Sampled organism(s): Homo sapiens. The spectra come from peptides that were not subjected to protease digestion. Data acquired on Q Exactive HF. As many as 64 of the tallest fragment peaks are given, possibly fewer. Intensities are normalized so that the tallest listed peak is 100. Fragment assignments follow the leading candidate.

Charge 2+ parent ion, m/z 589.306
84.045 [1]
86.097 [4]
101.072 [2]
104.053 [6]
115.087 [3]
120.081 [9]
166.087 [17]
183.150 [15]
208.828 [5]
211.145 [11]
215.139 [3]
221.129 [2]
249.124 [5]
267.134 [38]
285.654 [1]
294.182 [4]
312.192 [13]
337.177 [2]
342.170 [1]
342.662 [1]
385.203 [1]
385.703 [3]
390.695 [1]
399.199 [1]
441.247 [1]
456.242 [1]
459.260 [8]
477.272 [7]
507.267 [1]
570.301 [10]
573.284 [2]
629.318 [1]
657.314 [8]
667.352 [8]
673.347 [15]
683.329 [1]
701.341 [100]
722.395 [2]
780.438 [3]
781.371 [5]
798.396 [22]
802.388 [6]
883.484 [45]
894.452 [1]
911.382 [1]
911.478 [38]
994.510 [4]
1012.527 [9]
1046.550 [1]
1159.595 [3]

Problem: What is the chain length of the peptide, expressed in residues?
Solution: It has 10 residues.

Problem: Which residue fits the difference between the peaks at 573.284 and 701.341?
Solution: The observed gap, 128.057, agrees with the residue mass of glutamine (Q), 128.059.

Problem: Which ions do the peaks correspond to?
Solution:
ion	m/z
y1 +F	166.087
y2 +T	267.134
y4 +PL	477.272
b3 +MPR	385.203
b5 +ST	573.284
b6 +Q	701.341
b7 +P	798.396
b8 +L	911.478
b8 2+	456.242
b9 +T	1012.527
y2-H2O	249.124
y4-H2O	459.260
b6-H2O	683.329
b6-H2O 2+	342.170
b6-NH3 2+	342.662
b7-NH3	781.371
b7-H2O 2+	390.695
b8-NH3	894.452
b9-H2O	994.510
a6	673.347
a8	883.484
int(PL-CO)	183.150
int(PL)	211.145
int(LT)	215.139
int(PLT-H2O)	294.182
int(PLT)	312.192
int(PRSTQ)	570.301
int(PRSTQP)	667.352
imm. Q-NH3	84.045
imm. L/I	86.097
imm. Q	101.072
imm. M	104.053
imm. F	120.081

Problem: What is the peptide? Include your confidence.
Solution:
  MPRSTQPLTF, 99%

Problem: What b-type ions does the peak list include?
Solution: b3, b5, b6, b7, b8 and b9.

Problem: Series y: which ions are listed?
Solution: y1, y2 and y4.

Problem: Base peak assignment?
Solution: The peak at m/z 701.341 is assigned to b6, which represents the first 6 residues (MPRSTQ), charge 1+.

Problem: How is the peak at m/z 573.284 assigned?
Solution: m/z 573.284 corresponds to b5, i.e. the first 5 residues (MPRST), charge 1+.